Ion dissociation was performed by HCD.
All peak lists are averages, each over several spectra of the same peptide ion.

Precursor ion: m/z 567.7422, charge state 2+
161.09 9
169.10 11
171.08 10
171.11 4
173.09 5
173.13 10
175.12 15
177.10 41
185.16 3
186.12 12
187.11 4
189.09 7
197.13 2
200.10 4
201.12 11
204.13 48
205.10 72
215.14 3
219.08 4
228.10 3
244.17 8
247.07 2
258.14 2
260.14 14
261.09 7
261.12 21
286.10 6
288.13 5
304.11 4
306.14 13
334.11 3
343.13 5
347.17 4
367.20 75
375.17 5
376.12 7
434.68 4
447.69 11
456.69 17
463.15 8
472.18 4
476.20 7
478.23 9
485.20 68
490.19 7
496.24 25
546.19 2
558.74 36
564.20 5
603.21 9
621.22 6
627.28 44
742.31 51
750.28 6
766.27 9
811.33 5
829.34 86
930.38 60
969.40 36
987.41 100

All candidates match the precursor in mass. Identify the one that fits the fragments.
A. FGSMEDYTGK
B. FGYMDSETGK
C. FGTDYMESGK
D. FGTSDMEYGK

The answer is D, FGTSDMEYGK. The b and y ion matches total 4 for A, 5 for B, 6 for C and 10 for D.

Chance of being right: 99%
Peak labels: 204.13 y2, 367.20 y3, 496.24 y4, 627.28 y5, 742.31 y6, 829.34 y7, 930.38 y8, 987.41 y9, 205.10 b2, 306.14 b3, 186.12 y2-18, 187.11 y2-17, 478.23 y4-18, 811.33 y7-18, 456.69 y8-18^2+, 969.40 y9-18, 485.20 y9-18^2+, 288.13 b3-18, 375.17 b4-18, 490.19 b5-18, 750.28 b7-18, 177.10 a2, 558.74 prec-18^2+, 161.09 TS-28 internal, 171.08 TS-18 internal, 189.09 TS internal, 219.08 DM-28 internal, 247.07 DM internal, 261.09 ME internal, 286.10 TSD-18 internal, 304.11 TSD internal, 334.11 SDM internal, 376.12 DME internal, 463.15 SDME internal